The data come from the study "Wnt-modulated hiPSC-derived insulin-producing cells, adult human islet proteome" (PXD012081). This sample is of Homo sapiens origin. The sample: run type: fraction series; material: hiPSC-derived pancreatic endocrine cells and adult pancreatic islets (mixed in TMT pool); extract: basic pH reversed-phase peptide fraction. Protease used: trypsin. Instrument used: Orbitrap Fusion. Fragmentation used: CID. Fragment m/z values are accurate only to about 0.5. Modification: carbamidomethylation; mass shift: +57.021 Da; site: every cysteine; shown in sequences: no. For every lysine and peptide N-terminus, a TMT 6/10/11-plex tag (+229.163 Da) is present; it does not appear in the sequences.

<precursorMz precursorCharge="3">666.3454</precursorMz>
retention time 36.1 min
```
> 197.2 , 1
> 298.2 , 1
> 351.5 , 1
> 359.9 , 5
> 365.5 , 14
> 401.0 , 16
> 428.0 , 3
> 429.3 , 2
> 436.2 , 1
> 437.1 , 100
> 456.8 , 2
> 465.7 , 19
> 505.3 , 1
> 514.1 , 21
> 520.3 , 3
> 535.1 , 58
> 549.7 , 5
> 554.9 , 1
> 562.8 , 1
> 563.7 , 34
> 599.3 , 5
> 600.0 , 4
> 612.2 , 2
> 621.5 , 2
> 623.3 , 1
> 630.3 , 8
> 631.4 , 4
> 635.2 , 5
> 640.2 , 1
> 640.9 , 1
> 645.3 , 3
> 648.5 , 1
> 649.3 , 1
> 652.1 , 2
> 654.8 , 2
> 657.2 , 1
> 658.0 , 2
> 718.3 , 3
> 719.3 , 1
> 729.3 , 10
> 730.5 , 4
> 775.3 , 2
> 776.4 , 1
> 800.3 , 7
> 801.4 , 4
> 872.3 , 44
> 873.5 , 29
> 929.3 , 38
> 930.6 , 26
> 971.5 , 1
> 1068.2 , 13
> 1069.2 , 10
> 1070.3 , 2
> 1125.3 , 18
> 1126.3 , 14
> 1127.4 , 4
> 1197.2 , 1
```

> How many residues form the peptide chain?
The peptide has 20 residues.

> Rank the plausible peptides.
{"GAASNVAEPVPGPTGGSSGR": 0.99}

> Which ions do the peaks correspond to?
401.0 is a(3) or b(7)^2; 437.1 is y(10)^2; 520.3 is y(6); 535.1 is y(12)^2; 563.7 is b(10)^2; 599.3 is y(13)^2; 630.3 is b(5); 635.2 is y(14)^2; 718.3 is y(8); 719.3 is y(8) 13C; 729.3 is b(6); 730.5 is b(6) 13C; 775.3 is y(9); 776.4 is y(9) 13C; 800.3 is b(7); 801.4 is b(7) 13C; 872.3 is y(10); 929.3 is b(8); 1068.2 is y(12); 1069.2 is y(12) 13C; 1125.3 is b(10); 1126.3 is b(10) 13C

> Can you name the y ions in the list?
y6, y8, y9, y10, y12, y13 and y14.

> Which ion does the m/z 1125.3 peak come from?
What appears at m/z 1125.3 is b(10), namely the first 10 residues (GAASNVAEPV), charge 1+.

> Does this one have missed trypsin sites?
It has none.

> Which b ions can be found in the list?
b5, b6, b7, b8 and b10.